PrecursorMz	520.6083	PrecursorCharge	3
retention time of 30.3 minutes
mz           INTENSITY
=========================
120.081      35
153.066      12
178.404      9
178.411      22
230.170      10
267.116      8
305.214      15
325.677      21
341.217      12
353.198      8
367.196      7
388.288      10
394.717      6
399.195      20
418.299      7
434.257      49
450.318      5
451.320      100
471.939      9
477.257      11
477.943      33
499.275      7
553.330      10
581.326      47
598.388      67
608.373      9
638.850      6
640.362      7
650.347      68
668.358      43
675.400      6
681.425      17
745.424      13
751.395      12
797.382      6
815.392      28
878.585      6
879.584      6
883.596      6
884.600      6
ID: [TMTpro]-EFSM[Oxidation]M[Oxidation]FK[TMTpro]
Reliability: 0.99
Elemental formula: C58[13C]14H112N10[15N]4O19S2; Calculated monoisotopic mass: 1558.8021 Da; Precursor mass error: +0.6 ppm; Matched intensity: 67%; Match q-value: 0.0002; Organism: Homo sapiens; Neutral mass: 1558.803 Da; Stretches of unproven order: none
Peak identities: y1 +K[TMTpro] = 451.32, y2 +F = 598.39, y3 +M[Oxidation] = 745.42, b1 +[TMTpro]-E = 434.26, b2 +F = 581.33, b3 +S = 668.36, b4 +M[Oxidation] = 815.39, y3-CH4SO = 681.43, b3-H2O = 650.35, b4-CH4SO = 751.40, b4-H2O = 797.38, a2 = 553.33, a3 = 640.36, precursor-CH4SO^3 = 499.28, imm(F) = 120.08, whole tag = 305.21

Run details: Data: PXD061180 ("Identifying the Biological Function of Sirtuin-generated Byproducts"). This one is from Homo sapiens. Recorded for this sample: strain: HCT116; material: cell lysate; extract: soluble fraction after 48-58 °C heat gradient; multiplexed treatments: water control, O-acetyl-ADP-ribose, ADP-ribose, nicotinamide, NAD, AMP (1 mM each). Peptides were produced with trypsin as the protease. Fragment spectra were generated by HCD and measured on Orbitrap Fusion Lumos.